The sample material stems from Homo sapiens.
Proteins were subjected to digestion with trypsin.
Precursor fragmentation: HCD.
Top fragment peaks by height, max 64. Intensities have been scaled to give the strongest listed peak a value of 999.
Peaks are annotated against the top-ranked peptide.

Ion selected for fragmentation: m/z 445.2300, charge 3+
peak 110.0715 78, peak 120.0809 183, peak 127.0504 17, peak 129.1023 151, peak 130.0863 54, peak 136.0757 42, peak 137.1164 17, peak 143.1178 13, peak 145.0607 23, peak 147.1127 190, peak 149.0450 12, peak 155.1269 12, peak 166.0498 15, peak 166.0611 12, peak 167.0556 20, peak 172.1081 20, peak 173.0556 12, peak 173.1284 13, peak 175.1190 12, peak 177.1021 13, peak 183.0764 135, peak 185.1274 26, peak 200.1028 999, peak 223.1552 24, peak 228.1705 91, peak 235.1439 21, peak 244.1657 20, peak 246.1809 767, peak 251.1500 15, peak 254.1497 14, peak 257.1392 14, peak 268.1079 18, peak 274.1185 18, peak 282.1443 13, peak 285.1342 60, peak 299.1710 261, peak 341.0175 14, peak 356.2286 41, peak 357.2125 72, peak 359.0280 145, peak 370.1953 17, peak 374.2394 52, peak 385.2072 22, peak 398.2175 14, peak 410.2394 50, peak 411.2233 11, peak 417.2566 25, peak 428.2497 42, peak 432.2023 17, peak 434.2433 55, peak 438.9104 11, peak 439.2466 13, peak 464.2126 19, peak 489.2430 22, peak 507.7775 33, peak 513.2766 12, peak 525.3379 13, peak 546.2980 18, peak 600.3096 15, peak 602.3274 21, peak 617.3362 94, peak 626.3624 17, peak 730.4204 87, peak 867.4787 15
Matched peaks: 147.11 y1, 417.26 y3, 546.30 y4, 617.34 y5, 730.42 y6, 867.48 y7, 434.24 y7^2, 507.78 y8^2, 173.06 b2, 129.10 y1-H2O, 130.09 y1-NH3, 600.31 y5-NH3, 145.06 a2, 398.22 int(FHI), 432.20 int(FFH), 110.07 Imm-H, 120.08 Imm-F
Interpretation: DGFFHIAENRK
Reliability: 0.90
Formula: C60H88N18O17 | Calculated monoisotopic mass: 1332.6575 Da | Share of listed intensity explained: 24% | Bond coverage: 8 of 10 | Protein: Guanine nucleotide exchange factor VAV3 (VAV3, Q9UKW4) | Residues: 725-735 | Organism: Homo sapiens | Order not fixed by the main ion series: D1-G2, N9-R10